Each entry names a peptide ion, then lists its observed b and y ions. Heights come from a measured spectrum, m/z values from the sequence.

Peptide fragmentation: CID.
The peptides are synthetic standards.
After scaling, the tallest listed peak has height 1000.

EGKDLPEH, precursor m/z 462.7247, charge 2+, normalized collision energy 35
m/z:156.077 i:1000 label:y1+
m/z:369.693 i:500 label:y6++
m/z:382.172 i:1000 label:y3+
m/z:398.203 i:1000 label:y7++
m/z:430.193 i:500 label:b4+
m/z:495.256 i:500 label:y4+
m/z:543.277 i:500 label:b5+
m/z:610.283 i:500 label:y5+
m/z:769.373 i:500 label:b7+

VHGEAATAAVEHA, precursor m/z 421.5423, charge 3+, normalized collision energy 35
m/z:227.114 i:72 label:y2+
m/z:228.116 i:72 label:y4++
m/z:237.135 i:108 label:b2+
m/z:263.635 i:133 label:y5++
m/z:283.140 i:60 label:b6++
m/z:294.156 i:24 label:b3+
m/z:299.153 i:265 label:y6++
m/z:333.664 i:181 label:b7++
m/z:349.677 i:229 label:y7++
m/z:356.156 i:385 label:y3+
m/z:369.182 i:699 label:b8++
m/z:385.196 i:60 label:y8++
m/z:404.701 i:675 label:b9++
m/z:454.235 i:265 label:b10++
m/z:455.225 i:1000 label:y4+
m/z:485.235 i:24 label:y10++
m/z:494.236 i:60 label:b5+
m/z:513.746 i:36 label:y11++
m/z:518.757 i:72 label:b11++
m/z:526.262 i:843 label:y5+
m/z:565.273 i:145 label:b6+
m/z:582.276 i:60 label:y12++
m/z:587.286 i:217 label:b12++
m/z:597.299 i:181 label:y6+
m/z:666.321 i:133 label:b7+
m/z:698.347 i:36 label:y7+
m/z:737.358 i:145 label:b8+
m/z:808.395 i:60 label:b9+

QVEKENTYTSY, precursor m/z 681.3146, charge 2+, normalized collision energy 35
m/z:228.134 i:77 label:b2+
m/z:269.113 i:1000 label:y2+
m/z:370.161 i:769 label:y3+
m/z:496.738 i:154 label:b8++
m/z:533.224 i:539 label:y4+
m/z:547.262 i:385 label:b9++
m/z:567.751 i:77 label:y9++
m/z:590.778 i:692 label:b10++
m/z:634.272 i:231 label:y5+
m/z:728.357 i:154 label:b6+
m/z:748.315 i:154 label:y6+
m/z:829.405 i:308 label:b7+
m/z:877.357 i:77 label:y7+
m/z:992.468 i:1000 label:b8+
m/z:1005.452 i:231 label:y8+
m/z:1093.516 i:769 label:b9+
m/z:1134.495 i:539 label:y9+

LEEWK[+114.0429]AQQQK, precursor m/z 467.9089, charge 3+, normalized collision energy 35
m/z:147.113 i:20 label:y1+
m/z:243.134 i:330 label:b2+
m/z:266.148 i:20 label:y4++
m/z:275.171 i:30 label:y2+
m/z:301.666 i:50 label:y5++
m/z:372.177 i:120 label:b3+
m/z:400.701 i:140 label:b5++
m/z:403.230 i:120 label:y3+
m/z:422.735 i:210 label:y6++
m/z:436.219 i:90 label:b6++
m/z:500.248 i:60 label:b7++
m/z:515.775 i:260 label:y7++
m/z:531.289 i:190 label:y4+
m/z:558.256 i:120 label:b4+
m/z:564.278 i:40 label:b8++
m/z:580.296 i:1000 label:y8++
m/z:602.326 i:350 label:y5+
m/z:628.307 i:110 label:b9++
m/z:644.818 i:350 label:y9++
m/z:800.394 i:40 label:b5+
m/z:844.464 i:10 label:y6+
m/z:871.431 i:20 label:b6+

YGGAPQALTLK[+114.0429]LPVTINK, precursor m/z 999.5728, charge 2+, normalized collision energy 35
m/z:349.151 i:20 label:b4+
m/z:374.240 i:50 label:y3+
m/z:446.203 i:10 label:b5+
m/z:475.287 i:230 label:y4+
m/z:570.361 i:20 label:y9++
m/z:574.262 i:70 label:b6+
m/z:620.885 i:20 label:y10++
m/z:645.299 i:100 label:b7+
m/z:671.409 i:1000 label:y6+
m/z:677.427 i:10 label:y11++
m/z:712.898 i:20 label:b13++
m/z:712.945 i:70 label:y12++
m/z:758.383 i:240 label:b8+
m/z:784.493 i:540 label:y7+
m/z:825.501 i:830 label:y14++
m/z:859.431 i:90 label:b9+
m/z:861.020 i:70 label:y15++
m/z:869.499 i:20 label:b16++
m/z:889.530 i:60 label:y16++
m/z:918.041 i:40 label:y17++
m/z:926.520 i:40 label:b17++
m/z:972.515 i:180 label:b10+
m/z:1026.631 i:450 label:y8+
m/z:1139.715 i:310 label:y9+
m/z:1214.653 i:300 label:b11+
m/z:1240.762 i:680 label:y10+
m/z:1327.737 i:450 label:b12+
m/z:1353.846 i:260 label:y11+
m/z:1424.790 i:170 label:b13+
m/z:1523.858 i:150 label:b14+
m/z:1552.942 i:20 label:y13+
m/z:1624.906 i:40 label:b15+
m/z:1649.995 i:90 label:y14+
m/z:1721.032 i:20 label:y15+
m/z:1737.990 i:90 label:b16+

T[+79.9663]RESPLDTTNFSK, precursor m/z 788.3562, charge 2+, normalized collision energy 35
m/z:234.145 i:20 label:y2+
m/z:338.122 i:20 label:b2+
m/z:381.213 i:70 label:y3+
m/z:467.165 i:30 label:b3+
m/z:495.256 i:60 label:y4+
m/z:511.761 i:20 label:y9++
m/z:541.232 i:10 label:b9++
m/z:554.197 i:20 label:b4+
m/z:596.304 i:40 label:y5+
m/z:598.253 i:20 label:b10++
m/z:651.250 i:20 label:b5+
m/z:671.787 i:10 label:b11++
m/z:697.352 i:1000 label:y6+
m/z:697.849 i:450 label:y12++
m/z:715.303 i:30 label:b12++
m/z:764.334 i:30 label:b6+
m/z:812.378 i:40 label:y7+
m/z:879.361 i:260 label:b7+
m/z:980.408 i:10 label:b8+
m/z:1022.515 i:110 label:y9+
m/z:1081.456 i:40 label:b9+
m/z:1109.547 i:100 label:y10+
m/z:1195.499 i:20 label:b10+
m/z:1238.590 i:60 label:y11+
m/z:1342.568 i:40 label:b11+
m/z:1429.599 i:30 label:b12+

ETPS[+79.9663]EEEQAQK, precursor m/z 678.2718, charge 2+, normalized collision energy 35
m/z:275.171 i:20 label:y2+
m/z:346.208 i:40 label:y3+
m/z:474.267 i:50 label:y4+
m/z:514.700 i:270 label:y8++
m/z:563.227 i:1000 label:y9++
m/z:603.310 i:60 label:y5+
m/z:613.750 i:10 label:y10++
m/z:732.352 i:50 label:y6+
m/z:1125.446 i:20 label:y9+

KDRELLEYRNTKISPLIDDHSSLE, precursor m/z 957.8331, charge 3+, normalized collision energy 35
m/z:400.230 i:10 label:b3+
m/z:435.209 i:10 label:y4+
m/z:524.277 i:20 label:b8++
m/z:529.273 i:10 label:b4+
m/z:572.267 i:200 label:y5+
m/z:602.328 i:30 label:b9++
m/z:642.357 i:20 label:b5+
m/z:659.349 i:20 label:b10++
m/z:663.333 i:20 label:y12++
m/z:687.294 i:140 label:y6+
m/z:709.873 i:20 label:b11++
m/z:727.380 i:20 label:y13++
m/z:755.441 i:50 label:b6+
m/z:773.920 i:80 label:b12++
m/z:777.904 i:50 label:y14++
m/z:802.321 i:100 label:y7+
m/z:830.462 i:160 label:b13++
m/z:834.926 i:20 label:y15++
m/z:873.979 i:90 label:b14++
m/z:884.484 i:400 label:b7+
m/z:912.976 i:30 label:y16++
m/z:915.405 i:240 label:y8+
m/z:922.505 i:30 label:b15++
m/z:979.047 i:130 label:b16++
m/z:994.508 i:310 label:y17++
m/z:1028.490 i:20 label:y9+
m/z:1035.589 i:300 label:b17++
m/z:1047.547 i:20 label:b8+
m/z:1059.029 i:10 label:y18++
m/z:1093.102 i:780 label:b18++
m/z:1125.542 i:120 label:y10+
m/z:1150.616 i:1000 label:b19++
m/z:1172.113 i:30 label:y20++
m/z:1212.574 i:120 label:y11+
m/z:1219.145 i:80 label:b20++
m/z:1236.635 i:30 label:y21++
m/z:1306.177 i:20 label:b22++
m/z:1314.685 i:50 label:y22++
m/z:1325.658 i:30 label:y12+

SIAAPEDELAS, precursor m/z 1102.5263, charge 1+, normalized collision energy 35
m/z:534.241 i:13 label:y5+
m/z:569.293 i:27 label:b6+
m/z:684.320 i:40 label:b7+
m/z:760.336 i:1000 label:y7+
m/z:813.362 i:213 label:b8+
m/z:831.373 i:480 label:y8+
m/z:902.410 i:253 label:y9+
m/z:926.447 i:413 label:b9+
m/z:997.484 i:653 label:b10+

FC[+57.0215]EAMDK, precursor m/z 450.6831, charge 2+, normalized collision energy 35
m/z:147.113 i:20 label:y1+
m/z:262.140 i:60 label:y2+
m/z:308.106 i:360 label:b2+
m/z:393.180 i:60 label:y3+
m/z:437.149 i:70 label:b3+
m/z:464.217 i:170 label:y4+
m/z:508.186 i:40 label:b4+
m/z:593.260 i:1000 label:y5+
m/z:639.227 i:30 label:b5+
m/z:753.291 i:260 label:y6+
m/z:754.253 i:120 label:b6+

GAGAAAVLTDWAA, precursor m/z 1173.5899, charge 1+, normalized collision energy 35
m/z:498.267 i:40 label:b7+
m/z:611.351 i:50 label:b8+
m/z:676.330 i:40 label:y6+
m/z:712.399 i:50 label:b9+
m/z:775.398 i:30 label:y7+
m/z:827.426 i:120 label:b10+
m/z:988.510 i:10 label:y10+
m/z:1013.505 i:350 label:b11+
m/z:1045.531 i:20 label:y11+
m/z:1084.542 i:1000 label:b12+
m/z:1116.568 i:40 label:y12+

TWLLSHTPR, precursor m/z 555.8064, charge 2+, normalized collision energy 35
m/z:175.119 i:50 label:y1+
m/z:255.643 i:30 label:y4++
m/z:272.172 i:220 label:y2+
m/z:288.134 i:830 label:b2+
m/z:299.159 i:40 label:y5++
m/z:355.701 i:40 label:y6++
m/z:373.219 i:280 label:y3+
m/z:401.218 i:490 label:b3+
m/z:412.243 i:470 label:y7++
m/z:420.224 i:20 label:b7++
m/z:468.751 i:20 label:b8++
m/z:505.283 i:220 label:y8++
m/z:510.278 i:450 label:y4+
m/z:514.302 i:130 label:b4+
m/z:597.310 i:880 label:y5+
m/z:601.334 i:40 label:b5+
m/z:710.394 i:970 label:y6+
m/z:738.393 i:100 label:b6+
m/z:823.478 i:1000 label:y7+
m/z:839.441 i:180 label:b7+
m/z:936.494 i:20 label:b8+